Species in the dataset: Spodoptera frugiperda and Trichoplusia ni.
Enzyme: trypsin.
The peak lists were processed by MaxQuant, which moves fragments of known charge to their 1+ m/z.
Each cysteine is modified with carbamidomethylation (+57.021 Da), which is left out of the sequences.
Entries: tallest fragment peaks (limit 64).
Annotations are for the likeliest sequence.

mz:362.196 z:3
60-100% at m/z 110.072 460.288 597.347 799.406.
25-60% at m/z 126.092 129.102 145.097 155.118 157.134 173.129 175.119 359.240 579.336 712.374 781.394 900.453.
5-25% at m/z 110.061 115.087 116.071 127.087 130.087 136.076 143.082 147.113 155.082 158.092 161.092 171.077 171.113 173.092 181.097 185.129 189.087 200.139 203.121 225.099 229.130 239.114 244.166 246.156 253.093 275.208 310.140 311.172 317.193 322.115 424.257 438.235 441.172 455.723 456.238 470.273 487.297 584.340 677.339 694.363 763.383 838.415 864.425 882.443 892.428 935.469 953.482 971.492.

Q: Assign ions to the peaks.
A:
175.119 → y1 +R
246.156 → y2 +A
359.240 → y3 +L
460.288 → y4 +T
597.347 → y5 +H
712.374 → y6 +D
799.406 → y7 +S
900.453 → y8 +T
971.492 → y9 +A
185.129 → b2 +IA
158.092 → y1-NH3
229.130 → y2-NH3
579.336 → y5-H2O
694.363 → y6-H2O
781.394 → y7-H2O
882.443 → y8-H2O
953.482 → y9-H2O
157.134 → a2
145.097 → internal AT-CO
155.082 → internal AT-H2O
161.092 → internal TS-CO
171.077 → internal TS-H2O
173.092 → internal AT
189.087 → internal TS
225.099 → internal DH-CO
239.114 → internal HT
253.093 → internal DH
441.172 → internal TSDH
110.072 → imm(H)

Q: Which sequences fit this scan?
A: IATSDHTLAR
Certainty: 0.99

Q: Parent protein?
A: Origin recognition complex subunit 2 (LOC118268593, A0A9R0D3S1, Spodoptera frugiperda), residues 232 to 241; number of other genes with the same peptide: 2.

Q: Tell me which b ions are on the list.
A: b2.

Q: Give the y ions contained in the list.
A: y1, y2, y3, y4, y5, y6, y7, y8 and y9.